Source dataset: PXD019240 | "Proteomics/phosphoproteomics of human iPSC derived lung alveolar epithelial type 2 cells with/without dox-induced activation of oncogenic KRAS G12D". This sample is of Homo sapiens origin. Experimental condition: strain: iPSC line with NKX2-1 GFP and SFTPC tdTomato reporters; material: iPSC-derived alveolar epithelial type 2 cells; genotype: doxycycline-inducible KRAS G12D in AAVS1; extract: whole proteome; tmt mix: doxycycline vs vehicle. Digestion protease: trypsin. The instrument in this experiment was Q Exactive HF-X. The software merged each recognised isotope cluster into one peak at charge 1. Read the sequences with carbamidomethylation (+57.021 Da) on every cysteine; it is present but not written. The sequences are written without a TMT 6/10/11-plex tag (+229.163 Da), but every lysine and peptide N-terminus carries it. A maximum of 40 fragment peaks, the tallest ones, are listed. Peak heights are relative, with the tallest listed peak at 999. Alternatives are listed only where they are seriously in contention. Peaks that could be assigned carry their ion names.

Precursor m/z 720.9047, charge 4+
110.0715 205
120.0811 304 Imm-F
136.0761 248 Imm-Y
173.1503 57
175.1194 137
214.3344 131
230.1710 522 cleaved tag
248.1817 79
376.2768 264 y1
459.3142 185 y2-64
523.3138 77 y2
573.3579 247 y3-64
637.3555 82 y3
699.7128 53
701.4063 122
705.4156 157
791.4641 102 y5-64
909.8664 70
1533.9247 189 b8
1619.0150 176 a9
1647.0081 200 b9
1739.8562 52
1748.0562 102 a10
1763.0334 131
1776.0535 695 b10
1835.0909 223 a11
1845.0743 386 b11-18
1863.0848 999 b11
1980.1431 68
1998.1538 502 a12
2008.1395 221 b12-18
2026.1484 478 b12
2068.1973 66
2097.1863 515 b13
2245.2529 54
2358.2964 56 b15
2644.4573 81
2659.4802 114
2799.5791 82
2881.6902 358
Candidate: DKVSSKNSLESYAFNM[Oxidation]K
Reliability: confident
Formula: C116[13C]16H214N26[15N]4O38S